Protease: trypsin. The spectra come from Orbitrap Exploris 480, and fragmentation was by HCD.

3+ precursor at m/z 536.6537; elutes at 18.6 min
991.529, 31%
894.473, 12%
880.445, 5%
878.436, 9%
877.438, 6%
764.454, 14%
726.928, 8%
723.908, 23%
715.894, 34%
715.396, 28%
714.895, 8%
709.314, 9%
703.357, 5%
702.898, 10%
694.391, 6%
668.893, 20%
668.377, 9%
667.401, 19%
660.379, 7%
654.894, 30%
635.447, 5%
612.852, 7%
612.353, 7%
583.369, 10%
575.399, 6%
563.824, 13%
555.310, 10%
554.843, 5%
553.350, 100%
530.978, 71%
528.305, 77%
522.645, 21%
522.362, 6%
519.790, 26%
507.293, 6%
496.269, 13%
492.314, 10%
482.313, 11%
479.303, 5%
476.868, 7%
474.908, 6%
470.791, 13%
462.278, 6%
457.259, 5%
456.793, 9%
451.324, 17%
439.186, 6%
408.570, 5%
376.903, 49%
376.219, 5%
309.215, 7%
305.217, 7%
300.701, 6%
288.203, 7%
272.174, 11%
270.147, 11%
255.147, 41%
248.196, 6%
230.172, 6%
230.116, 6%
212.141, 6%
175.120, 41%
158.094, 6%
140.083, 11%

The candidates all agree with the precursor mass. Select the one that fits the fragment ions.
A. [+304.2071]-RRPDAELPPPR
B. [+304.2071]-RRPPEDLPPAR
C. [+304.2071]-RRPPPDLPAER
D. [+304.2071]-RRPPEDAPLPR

D, sequence [+304.2071]-RRPPEDAPLPR. The counts of b and y ions that match are 7 for A, 9 for B, 5 for C and 14 for D.

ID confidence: secure, 99%
What each peak is: 175.120 -> y1, 272.174 -> y2, 482.313 -> y4, 553.350 -> y5, 668.377 -> y6, 894.473 -> y8, 991.529 -> y9, 496.269 -> y9++, 309.215 -> b2++, 470.791 -> b5++, 528.305 -> b6++, 563.824 -> b7++, 612.353 -> b8++, 668.893 -> b9++, 158.094 -> y1-NH3, 255.147 -> y2-NH3, 300.701 -> b2-NH3++, 462.278 -> b5-NH3++, 519.790 -> b6-NH3++, 555.310 -> b7-NH3++, 660.379 -> b9-NH3++, 530.978 -> p-NH3+++, 439.186 -> internal PPED, 305.217 -> intact tag, 612.852 -> b8++ 13C